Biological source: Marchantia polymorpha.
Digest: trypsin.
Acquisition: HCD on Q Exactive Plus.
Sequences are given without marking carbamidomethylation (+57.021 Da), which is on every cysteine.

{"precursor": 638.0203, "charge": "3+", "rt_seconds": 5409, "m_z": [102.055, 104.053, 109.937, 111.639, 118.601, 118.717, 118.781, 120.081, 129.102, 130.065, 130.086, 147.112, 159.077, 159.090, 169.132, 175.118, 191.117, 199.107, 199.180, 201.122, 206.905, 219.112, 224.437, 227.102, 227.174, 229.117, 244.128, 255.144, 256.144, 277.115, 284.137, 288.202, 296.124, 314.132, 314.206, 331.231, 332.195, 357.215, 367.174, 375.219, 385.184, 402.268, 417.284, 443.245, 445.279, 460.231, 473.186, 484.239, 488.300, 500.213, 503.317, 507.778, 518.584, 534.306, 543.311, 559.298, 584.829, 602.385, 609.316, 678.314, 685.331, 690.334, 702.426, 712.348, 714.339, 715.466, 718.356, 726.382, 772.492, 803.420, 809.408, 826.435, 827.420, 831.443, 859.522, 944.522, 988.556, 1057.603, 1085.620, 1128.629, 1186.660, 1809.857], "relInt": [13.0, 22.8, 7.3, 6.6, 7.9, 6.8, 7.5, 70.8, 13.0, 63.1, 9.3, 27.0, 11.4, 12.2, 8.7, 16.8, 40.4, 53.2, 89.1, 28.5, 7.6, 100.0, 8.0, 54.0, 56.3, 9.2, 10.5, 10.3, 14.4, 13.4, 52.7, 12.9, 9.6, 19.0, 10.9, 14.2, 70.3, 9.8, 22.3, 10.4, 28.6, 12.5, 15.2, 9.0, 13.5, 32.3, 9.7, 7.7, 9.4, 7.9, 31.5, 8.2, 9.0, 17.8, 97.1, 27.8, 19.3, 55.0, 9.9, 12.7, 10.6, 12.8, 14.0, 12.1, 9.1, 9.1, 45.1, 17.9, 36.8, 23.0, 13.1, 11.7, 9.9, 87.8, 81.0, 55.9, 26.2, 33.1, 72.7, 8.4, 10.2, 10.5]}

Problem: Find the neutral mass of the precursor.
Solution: 1911.039 Da = 3 × (m/z − 1.00728).

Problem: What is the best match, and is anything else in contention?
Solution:
1) LLSEPWTPESGLVTAALK (99%)

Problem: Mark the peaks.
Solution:
102.055 → imm E
129.102 → y1-H2O
130.086 → y1-NH3
147.112 → y1
159.090 → imm W
199.180 → a2
227.174 → b2
244.128 → internal TAA
296.124 → internal SEP-H2O
314.132 → internal SEP
314.206 → b3
331.231 → y3
367.174 → internal PWT-H2O
385.184 → internal PWT
402.268 → y4
443.245 → b4
484.239 → internal PESGL
500.213 → internal SEPW
503.317 → y5
534.306 → y11-H2O 2+
543.311 → y11 2+
584.829 → y12-H2O 2+
602.385 → y6
715.466 → y7
726.382 → b6
772.492 → y8
809.408 → b7-H2O
827.420 → b7
859.522 → y9
988.556 → y10
1085.620 → y11
1186.660 → y12

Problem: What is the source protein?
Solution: AMP-dependent synthetase/ligase domain-containing protein (AXG93_4689s1420, A0A176WMJ8), residues 804 to 821; number of other genes with the same peptide: 1.

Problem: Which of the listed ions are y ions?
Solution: y1, y3, y4, y5, y6, y7, y8, y9, y10, y11 and y12.

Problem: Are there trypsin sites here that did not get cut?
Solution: Missed sites: 0.

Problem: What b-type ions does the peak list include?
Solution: b2, b3, b4, b6 and b7.